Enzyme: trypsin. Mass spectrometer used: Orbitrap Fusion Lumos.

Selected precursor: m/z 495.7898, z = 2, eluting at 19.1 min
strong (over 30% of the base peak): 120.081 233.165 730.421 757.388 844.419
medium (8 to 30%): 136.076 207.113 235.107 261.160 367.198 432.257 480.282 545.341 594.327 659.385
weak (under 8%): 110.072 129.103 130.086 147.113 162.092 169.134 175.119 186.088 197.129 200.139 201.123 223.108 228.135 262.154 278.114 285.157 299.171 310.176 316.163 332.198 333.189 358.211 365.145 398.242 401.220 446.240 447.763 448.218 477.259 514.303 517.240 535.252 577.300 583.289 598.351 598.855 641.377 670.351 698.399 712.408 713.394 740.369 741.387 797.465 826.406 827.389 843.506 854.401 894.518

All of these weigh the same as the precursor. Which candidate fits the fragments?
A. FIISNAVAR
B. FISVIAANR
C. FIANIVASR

The answer is C. A count of matched b and y ions gives 4 for A, 4 for B and 11 for C.

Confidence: 99%
Peak assignments: imm F 120.081, y1 175.119, internal AN 186.088, internal NI-CO 200.139, internal NI 228.135, a2 233.165, b2 261.160, y2 262.154, internal IAN 299.171, y3-NH3 316.163, b3 332.198, y3 333.189, internal ANIV 398.242, y4 432.257, b4 446.240, y5 545.341, y6 659.385, b7-NH3 712.408, y7-NH3 713.394, y7 730.421, y8 843.506